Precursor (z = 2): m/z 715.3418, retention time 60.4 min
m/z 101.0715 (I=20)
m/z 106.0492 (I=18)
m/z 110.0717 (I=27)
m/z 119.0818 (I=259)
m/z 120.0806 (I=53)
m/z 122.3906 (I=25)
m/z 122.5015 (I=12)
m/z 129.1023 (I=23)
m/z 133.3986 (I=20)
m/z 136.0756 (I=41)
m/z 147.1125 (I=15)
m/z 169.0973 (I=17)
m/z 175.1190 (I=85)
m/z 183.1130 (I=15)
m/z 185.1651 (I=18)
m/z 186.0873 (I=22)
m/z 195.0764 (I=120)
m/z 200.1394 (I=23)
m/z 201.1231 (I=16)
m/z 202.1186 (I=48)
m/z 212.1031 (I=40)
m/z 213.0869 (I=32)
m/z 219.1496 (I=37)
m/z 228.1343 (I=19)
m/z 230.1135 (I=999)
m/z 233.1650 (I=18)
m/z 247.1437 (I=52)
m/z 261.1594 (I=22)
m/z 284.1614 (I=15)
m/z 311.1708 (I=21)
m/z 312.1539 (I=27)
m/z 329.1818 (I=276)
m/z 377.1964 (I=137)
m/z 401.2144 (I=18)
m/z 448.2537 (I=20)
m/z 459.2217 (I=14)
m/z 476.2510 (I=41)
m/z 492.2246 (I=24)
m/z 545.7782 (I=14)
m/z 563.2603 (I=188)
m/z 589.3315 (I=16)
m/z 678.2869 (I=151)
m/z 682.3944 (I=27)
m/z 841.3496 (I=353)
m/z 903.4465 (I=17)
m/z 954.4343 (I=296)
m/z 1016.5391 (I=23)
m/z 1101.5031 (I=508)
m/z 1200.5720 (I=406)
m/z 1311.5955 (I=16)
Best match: TQVFLYDADMAR, 99%
Mods: none
Formula: C63H96N16O20S
Cleavages seen: 9 of 11
Protein match: Aconitase (Pden_4567, A1BAT6)
Residues: 126-137
Neutral mass: 1428.669 Da
Order not shown by the fragments: T1-Q2, M10-A11
Identified fragments:
175.1190 y(1)
377.1964 y(3)
492.2246 y(4)
563.2603 y(5)
678.2869 y(6)
841.3496 y(7)
954.4343 y(8)
1101.5031 y(9)
1200.5720 y(10)
230.1135 b(2)
329.1818 b(3)
476.2510 b(4)
589.3315 b(5)
1311.5955 y(11)-NH3
212.1031 b(2)-H2O
213.0869 b(2)-NH3
311.1708 b(3)-H2O
312.1539 b(3)-NH3
459.2217 b(4)-NH3
202.1186 a(2)
448.2537 a(4)
200.1394 QV-CO internal
219.1496 VF-CO internal
228.1343 QV internal
233.1650 FL-CO internal
247.1437 VF internal
261.1594 FL internal
101.0715 imm Q
120.0806 imm F
136.0756 imm Y

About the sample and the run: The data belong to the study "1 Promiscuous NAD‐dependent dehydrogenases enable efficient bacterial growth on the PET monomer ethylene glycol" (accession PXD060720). The sample derives from Paracoccus denitrificans SD1. Experimental condition: material: cells. enzyme=trypsin. Acquired on Orbitrap Exploris 480 with HCD.